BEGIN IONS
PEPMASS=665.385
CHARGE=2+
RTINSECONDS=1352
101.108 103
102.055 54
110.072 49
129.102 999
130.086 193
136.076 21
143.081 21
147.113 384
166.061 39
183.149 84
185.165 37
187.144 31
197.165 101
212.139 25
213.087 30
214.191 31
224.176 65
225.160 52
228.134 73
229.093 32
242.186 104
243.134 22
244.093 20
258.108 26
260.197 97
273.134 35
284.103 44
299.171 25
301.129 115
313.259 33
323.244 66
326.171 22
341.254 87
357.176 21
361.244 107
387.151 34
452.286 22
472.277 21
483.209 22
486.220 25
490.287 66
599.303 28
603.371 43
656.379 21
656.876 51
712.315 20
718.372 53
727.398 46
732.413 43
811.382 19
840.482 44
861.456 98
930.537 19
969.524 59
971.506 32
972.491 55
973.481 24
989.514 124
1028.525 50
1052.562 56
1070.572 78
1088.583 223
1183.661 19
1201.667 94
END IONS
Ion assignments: 101.108: a1; 102.055: imm(E); 129.102: y1-H2O; 130.086: y1-NH3; 147.113: y1; 214.191: a2; 224.176: b2-H2O; 225.160: b2-NH3; 228.134: internal VQ; 242.186: b2; 243.134: internal EI; 258.108: internal QE; 260.197: y2; 313.259: a3; 323.244: b3-H2O; 341.254: b3; 357.176: internal VQE; 361.244: y3; 387.151: internal QEE; 452.286: b4-NH3; 472.277: y4-H2O; 486.220: internal VQEE; 490.287: y4; 603.371: y5; 656.379: precursor-H2O(2+); 656.876: precursor-NH3(2+); 727.398: b6; 732.413: y6; 840.482: b7; 861.456: y7; 969.524: b8; 971.506: y8-H2O; 972.491: y8-NH3; 989.514: y8; 1052.562: b9-H2O; 1070.572: b9; 1088.583: y9; 1183.661: b10; 1201.667: y10
Call: KLVQEEIETIK
Match confidence: high, 99%
Other possibilities: nothing close
Modifications: none
Molecular formula: C59H104N14O20
Theoretical neutral mass: 1328.7551 Da
Intensity explained: 80%
Bonds covered: 10 of 10
Source protein: Glutamate synthase (NADPH), homotetrameric (Cthe_0372, A3DCD1)

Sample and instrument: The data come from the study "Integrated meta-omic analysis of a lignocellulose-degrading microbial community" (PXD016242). The sample: organism: SEM1b microbial consortium (Ruminiclostridium thermocellum, Coprothermobacter proteolyticus, Methanothermobacter thermautotrophicus and others); material: cells from culture; medium: spruce cellulose medium; time: 23 h. Digestion was done with trypsin. For these measurements the instrument was Q Exactive and fragmentation was done by HCD.